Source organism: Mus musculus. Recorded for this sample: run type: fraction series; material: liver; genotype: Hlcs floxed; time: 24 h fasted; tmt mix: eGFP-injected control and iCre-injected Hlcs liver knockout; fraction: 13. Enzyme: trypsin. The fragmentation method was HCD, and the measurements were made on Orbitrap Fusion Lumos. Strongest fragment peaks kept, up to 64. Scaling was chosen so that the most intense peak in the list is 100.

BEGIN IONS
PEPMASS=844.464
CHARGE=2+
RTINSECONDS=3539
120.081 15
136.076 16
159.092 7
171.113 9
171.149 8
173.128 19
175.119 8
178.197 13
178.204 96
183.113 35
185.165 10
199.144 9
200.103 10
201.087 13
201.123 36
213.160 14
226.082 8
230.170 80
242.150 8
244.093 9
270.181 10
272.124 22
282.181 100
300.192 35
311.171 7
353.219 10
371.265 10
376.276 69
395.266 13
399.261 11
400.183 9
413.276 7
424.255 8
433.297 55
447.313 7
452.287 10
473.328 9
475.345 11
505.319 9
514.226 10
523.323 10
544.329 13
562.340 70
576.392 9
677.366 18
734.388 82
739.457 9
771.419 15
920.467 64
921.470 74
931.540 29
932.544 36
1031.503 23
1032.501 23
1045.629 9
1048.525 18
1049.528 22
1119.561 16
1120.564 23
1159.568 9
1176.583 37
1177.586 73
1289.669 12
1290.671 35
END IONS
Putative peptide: VTVVLGAQWGDEGK(tmt)
Certainty: very high
PTMs: a TMT 6/10/11-plex tag on K14; Formula: C73[13C]4H123N18[15N]O23; Theoretical neutral mass: 1686.9144 Da; Matched intensity: 65%; Bonds covered: 12 of 13; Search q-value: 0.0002; Neutral mass: 1686.913 Da
Peak annotations: y1 = 376.28; y2 = 433.30; y3 = 562.34; y4 = 677.37; y5 = 734.39; y6 = 920.47; y7 = 1048.53; y8 = 1119.56; y9 = 1176.58; y10 = 1289.67; b2 = 201.12; b3 = 300.19; b4 = 399.26; y3-H2O = 544.33; y7-NH3 = 1031.50; y9-NH3 = 1159.57; b2-H2O = 183.11; b3-H2O = 282.18; a2 = 173.13; a4 = 371.27; LG internal = 171.11; VV-CO internal = 171.15; VL-CO internal = 185.17; VV internal = 199.14; AQ internal = 200.10; VL internal = 213.16; LGA internal = 242.15; VLG internal = 270.18; TVVL internal = 413.28; imm W = 159.09; tag ion = 230.17; y6 iso1 = 921.47; y7-NH3 iso1 = 1032.50; y7 iso1 = 1049.53